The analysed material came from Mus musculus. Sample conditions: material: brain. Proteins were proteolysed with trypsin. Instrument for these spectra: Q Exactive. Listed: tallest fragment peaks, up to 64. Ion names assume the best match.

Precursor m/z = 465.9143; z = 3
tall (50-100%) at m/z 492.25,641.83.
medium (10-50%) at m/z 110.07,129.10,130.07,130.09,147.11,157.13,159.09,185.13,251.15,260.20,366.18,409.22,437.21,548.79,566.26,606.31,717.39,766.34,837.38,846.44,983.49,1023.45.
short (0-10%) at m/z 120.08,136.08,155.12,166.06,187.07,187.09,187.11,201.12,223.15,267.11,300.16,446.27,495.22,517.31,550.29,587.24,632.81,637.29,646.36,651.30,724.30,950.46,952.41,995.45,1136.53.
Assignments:
mz,ion
110.07,immonium H
129.10,y1-18
130.09,y1-17
147.11,y1
157.13,a2
159.09,immonium W
185.13,b2
187.07,internal AD
223.15,internal LH-28
251.15,internal LH
260.20,y2
267.11,internal HE
300.16,b3
366.18,internal DLH
437.21,internal ADLH
446.27,y3
492.25,y8^2
495.22,internal DLHE
517.31,y4
548.79,y9^2
550.29,b5
606.31,y10^2
632.81,y11-18^2
641.83,y11^2
646.36,y5
717.39,y6
846.44,y7
950.46,b9
983.49,y8
1136.53,b10
Candidate: LADLHEAEAWIK
Probability correct: 0.99
Calculated mass: 1394.7194 Da; Precursor error: +1.2 ppm; Intensity explained: 79%; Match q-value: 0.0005; From protein: Spectrin alpha chain, erythrocytic 1 (Spta1, P08032); Neutral mass: 1394.721 Da; Termini: one end was not made by the enzyme